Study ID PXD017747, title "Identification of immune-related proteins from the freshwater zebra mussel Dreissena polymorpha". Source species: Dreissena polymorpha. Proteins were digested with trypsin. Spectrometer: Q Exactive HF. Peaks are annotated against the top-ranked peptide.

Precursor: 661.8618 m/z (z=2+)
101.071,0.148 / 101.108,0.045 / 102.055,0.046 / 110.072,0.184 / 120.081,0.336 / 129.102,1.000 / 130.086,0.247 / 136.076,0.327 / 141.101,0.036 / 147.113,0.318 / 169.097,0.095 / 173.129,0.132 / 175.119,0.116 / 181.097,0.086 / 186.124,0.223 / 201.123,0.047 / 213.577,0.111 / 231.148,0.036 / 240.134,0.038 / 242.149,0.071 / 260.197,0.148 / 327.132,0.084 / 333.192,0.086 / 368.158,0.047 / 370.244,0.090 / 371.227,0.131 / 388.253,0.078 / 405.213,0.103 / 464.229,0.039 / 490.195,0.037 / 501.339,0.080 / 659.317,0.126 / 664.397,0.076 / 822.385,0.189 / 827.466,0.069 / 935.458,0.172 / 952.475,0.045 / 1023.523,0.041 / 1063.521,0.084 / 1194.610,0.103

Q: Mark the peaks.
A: 147.113 is y1; 260.197 is y2; 388.253 is y3; 501.339 is y4; 664.397 is y5; 827.466 is y6; 1194.610 is y9; 186.124 is b2; 333.192 is b3; 659.317 is b5; 822.385 is b6; 935.458 is b7; 1063.521 is b8; 129.102 is y1-H2O; 130.086 is y1-NH3; 370.244 is y3-H2O; 371.227 is y3-NH3; 169.097 is b2-NH3; 101.108 is a1; 242.149 is IQ internal; 327.132 is YY internal; 368.158 is GFY internal; 405.213 is YIQ internal; 490.195 is YYY internal; 101.071 is Q immonium; 120.081 is F immonium; 136.076 is Y immonium

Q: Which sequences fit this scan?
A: KGFYYYIQIK
P(correct): 0.99
Next best: nothing close

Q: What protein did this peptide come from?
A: Complement component C3 (DPMN_187056, A0A9D4I8Q4), residues 155 to 164.

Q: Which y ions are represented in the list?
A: y1, y2, y3, y4, y5, y6 and y9.